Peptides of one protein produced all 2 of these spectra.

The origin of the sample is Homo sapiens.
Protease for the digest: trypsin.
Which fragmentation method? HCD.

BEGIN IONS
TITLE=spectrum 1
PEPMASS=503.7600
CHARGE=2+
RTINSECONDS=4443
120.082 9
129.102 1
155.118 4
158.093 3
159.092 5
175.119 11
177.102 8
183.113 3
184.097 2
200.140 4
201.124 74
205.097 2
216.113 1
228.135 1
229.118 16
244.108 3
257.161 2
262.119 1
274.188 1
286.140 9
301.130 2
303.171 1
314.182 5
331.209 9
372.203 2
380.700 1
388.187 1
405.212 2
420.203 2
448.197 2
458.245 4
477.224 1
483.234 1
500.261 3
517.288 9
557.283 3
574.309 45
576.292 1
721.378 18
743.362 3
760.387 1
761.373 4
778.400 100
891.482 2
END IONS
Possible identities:
  N(deam)LGFGWGVR (0.99)
Fragment assignments:
- 120.082: imm F
- 158.093: y1-NH3
- 159.092: imm W
- 175.119: y1
- 177.102: int(GF-CO)
- 201.124: a2
- 205.097: int(GF)
- 216.113: int(GW-CO)
- 229.118: b2
- 244.108: int(GW)
- 257.161: y2-NH3
- 262.119: int(GFG)
- 274.188: y2
- 286.140: b3
- 301.130: int(GWG)
- 314.182: y3-NH3
- 331.209: y3
- 448.197: int(GFGW)
- 500.261: y4-NH3
- 517.288: y4
- 557.283: y5-NH3
- 574.309: y5
- 721.378: y6
- 761.373: y7-NH3
- 778.400: y7
- 891.482: y8

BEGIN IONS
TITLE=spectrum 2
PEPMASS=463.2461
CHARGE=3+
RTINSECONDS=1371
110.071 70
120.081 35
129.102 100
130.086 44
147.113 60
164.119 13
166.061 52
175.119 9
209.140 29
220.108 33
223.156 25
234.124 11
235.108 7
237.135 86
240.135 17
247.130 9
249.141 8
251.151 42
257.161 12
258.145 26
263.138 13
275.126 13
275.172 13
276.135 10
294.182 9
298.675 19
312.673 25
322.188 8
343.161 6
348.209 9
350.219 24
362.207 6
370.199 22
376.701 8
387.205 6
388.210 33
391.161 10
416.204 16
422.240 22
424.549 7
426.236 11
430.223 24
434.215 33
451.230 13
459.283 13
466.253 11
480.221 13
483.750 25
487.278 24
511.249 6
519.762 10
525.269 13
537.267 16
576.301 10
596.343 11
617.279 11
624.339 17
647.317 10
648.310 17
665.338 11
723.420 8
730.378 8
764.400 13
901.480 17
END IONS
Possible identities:
  VHLHHVQN(deam)FQK (0.99)
Fragment assignments:
- 110.071: imm H
- 120.081: imm F
- 129.102: y1-H2O
- 130.086: y1-NH3
- 147.113: y1
- 209.140: a2
- 223.156: int(HL-CO)
- 237.135: b2
- 247.130: int(HH-CO)
- 251.151: int(HL)
- 257.161: y2-H2O
- 258.145: y2-NH3
- 275.126: int(HH)
- 275.172: y2
- 276.135: int(FQ)
- 312.673: b5^2
- 343.161: int(VQN(deam))
- 350.219: b3
- 362.207: b6^2
- 388.210: int(HLH)
- 391.161: int(QN(deam)F)
- 422.240: y3
- 426.236: b7^2
- 430.223: y10^3
- 451.230: y7^2
- 459.283: a4
- 480.221: int(HVQN(deam))
- 483.750: b8^2
- 487.278: b4
- 511.249: y8-NH3^2
- 519.762: y8^2
- 525.269: int(HLHH)
- 537.267: y4
- 576.301: y9^2
- 596.343: a5
- 624.339: b5
- 764.400: y6

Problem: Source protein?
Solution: Cholesterol side-chain cleavage enzyme, mitochondrial (CYP11A1, P05108).

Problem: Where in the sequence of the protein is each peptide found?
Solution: VHLHHVQNFQK (74-84), NLGFGWGVR (452-460).

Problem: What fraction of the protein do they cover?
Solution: They cover 4% of the protein, 20 of its 521 residues.